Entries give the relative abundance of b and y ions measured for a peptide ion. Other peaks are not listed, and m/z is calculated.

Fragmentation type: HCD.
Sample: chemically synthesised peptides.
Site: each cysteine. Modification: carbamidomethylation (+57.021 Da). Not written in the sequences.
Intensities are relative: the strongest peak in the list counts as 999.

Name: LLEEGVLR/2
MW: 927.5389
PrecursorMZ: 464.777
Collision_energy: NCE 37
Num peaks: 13
175.119 292 y1
222.650 1 y4++
227.175 189 b2
288.203 121 y2
356.218 14 b3
387.271 30 y3
444.293 454 y4
485.261 1 b4
542.282 1 b5
573.336 453 y5
641.350 2 b6
702.378 999 y6
815.462 276 y7

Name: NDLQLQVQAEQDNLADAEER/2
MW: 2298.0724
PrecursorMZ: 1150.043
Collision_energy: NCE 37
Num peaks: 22
175.119 273 y1
230.077 679 b2
304.162 393 y2
343.161 877 b3
433.204 90 y3
471.220 351 b4
504.241 999 y4
584.304 208 b5
619.268 207 y5
690.305 198 y6
712.362 45 b6
803.389 121 y7
811.431 47 b7
917.432 546 y8
1032.459 136 y9
1160.518 185 y10
1289.560 176 y11
1360.598 292 y12
1488.656 196 y13
1587.724 202 y14
1715.783 92 y15
1828.867 79 y16

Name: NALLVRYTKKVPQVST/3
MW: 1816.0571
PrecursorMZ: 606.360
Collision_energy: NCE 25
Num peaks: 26
120.066 167 y1
186.087 478 b2
207.098 397 y2
299.171 367 b3
306.166 42 y3
334.216 16 b6++
412.255 66 b4
466.272 9 b8++
494.295 8 y9++
531.277 165 y5
630.346 28 y6
643.901 241 b11++
653.878 49 y11++
692.427 33 b12++
703.412 280 y12++
756.456 326 b13++
758.441 27 y7
759.954 691 y13++
805.991 774 b14++
816.496 999 y14++
830.488 13 b7
849.507 217 b15++
852.014 150 y15++
886.536 23 y8
1059.631 20 b9
1286.794 11 b11